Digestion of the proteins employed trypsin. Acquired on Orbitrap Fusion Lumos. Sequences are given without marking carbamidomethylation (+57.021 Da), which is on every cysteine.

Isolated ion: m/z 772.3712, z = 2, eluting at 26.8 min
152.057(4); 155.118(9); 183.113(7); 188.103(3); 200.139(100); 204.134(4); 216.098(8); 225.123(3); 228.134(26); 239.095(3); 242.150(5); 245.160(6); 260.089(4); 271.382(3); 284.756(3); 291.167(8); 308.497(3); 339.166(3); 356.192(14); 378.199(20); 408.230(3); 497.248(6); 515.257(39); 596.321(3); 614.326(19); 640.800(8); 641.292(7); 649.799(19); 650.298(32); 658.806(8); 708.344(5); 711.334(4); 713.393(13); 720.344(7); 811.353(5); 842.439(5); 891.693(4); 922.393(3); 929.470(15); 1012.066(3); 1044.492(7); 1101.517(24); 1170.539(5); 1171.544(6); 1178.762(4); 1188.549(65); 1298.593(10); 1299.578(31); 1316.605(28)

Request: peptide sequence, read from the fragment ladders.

The precursor has m/z 772.3712 and charge 2+, which gives a neutral mass of 1542.728 Da.

y ladder, read from the C-terminal end, beginning with water plus a proton (19.018):
y2 204.134: +185.116 = perhaps G + K (order unknown)
y3 291.167: +87.033 = S
y4 378.199: +87.032 = S
y5 515.257: +137.058 = H
y6 614.326: +99.069 = V
y7 713.393: +99.067 = V
y8 842.439: +129.046 = E
y9 929.470: +87.031 = S
y10 1044.492: +115.022 = D
y11 1101.517: +57.025 = G
y12 1188.549: +87.032 = S
y13 1316.605: +128.056 = Q
Step from the final y ion to the whole peptide (MH+): 227.13 = perhaps A + R, or L/I + N, or Q + V (order unknown)

The b series is read from the N-terminus and starts from a proton (1.007):
b2 228.134: +227.127 = perhaps A + R, or L/I + N, or Q + V (order unknown)
b3 356.192: +128.058 = Q

So far the sequence reads <227.127>QSGDSEVVHSS<185.116>, with masses in place of the unread parts.

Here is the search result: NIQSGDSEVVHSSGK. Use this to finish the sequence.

227.127: NI, 227.127 by calculation
185.116: GK, 185.116 by calculation
The whole peptide comes to 1542.727 Da, against 1542.728 measured.

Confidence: secure
Identified fragments:
  188.10 internal QS-CO
  200.14 a2+
  204.13 y2+
  216.10 internal QS
  228.13 b2+
  242.15 internal IQ
  260.09 internal SGD
  291.17 y3+
  339.17 b3-NH3+
  356.19 b3+
  378.20 y4+
  497.25 y5-H2O+
  515.26 y5+
  596.32 y6-H2O+
  614.33 y6+
  649.80 y13-H2O++
  650.30 y13-NH3++
  658.81 y13++
  713.39 y7+
  842.44 y8+
  929.47 y9+
  1044.49 y10+
  1101.52 y11+
  1170.54 y12-H2O+
  1171.54 y12-H2O+ iso1
  1188.55 y12+
  1298.59 y13-H2O+
  1299.58 y13-NH3+
  1316.61 y13+